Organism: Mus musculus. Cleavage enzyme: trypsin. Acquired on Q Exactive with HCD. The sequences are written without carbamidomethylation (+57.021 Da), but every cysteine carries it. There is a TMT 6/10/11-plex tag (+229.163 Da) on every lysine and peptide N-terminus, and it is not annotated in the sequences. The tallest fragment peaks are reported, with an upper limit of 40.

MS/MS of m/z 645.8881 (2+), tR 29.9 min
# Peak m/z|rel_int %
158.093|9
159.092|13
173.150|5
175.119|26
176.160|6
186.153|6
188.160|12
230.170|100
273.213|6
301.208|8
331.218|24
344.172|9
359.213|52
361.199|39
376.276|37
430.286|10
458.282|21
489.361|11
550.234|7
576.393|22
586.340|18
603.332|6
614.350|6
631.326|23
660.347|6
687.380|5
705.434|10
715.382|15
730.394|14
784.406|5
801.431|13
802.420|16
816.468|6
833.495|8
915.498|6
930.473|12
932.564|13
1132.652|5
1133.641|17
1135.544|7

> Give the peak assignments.
y1 +K: 376.28
y2 +L: 489.36
y3 +S: 576.39
y4 +E: 705.43
y5 +Q: 833.50
y6 +V: 932.56
b1 +E: 359.21
b2 +V: 458.28
b3 +Q: 586.34
b4 +E: 715.38
b5 +S: 802.42
b6 +L: 915.50
y5-NH3: 816.47
b5-H2O: 784.41
a1: 331.22
a2: 430.29
tag ion: 230.17

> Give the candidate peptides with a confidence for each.
  EVQESLK - confident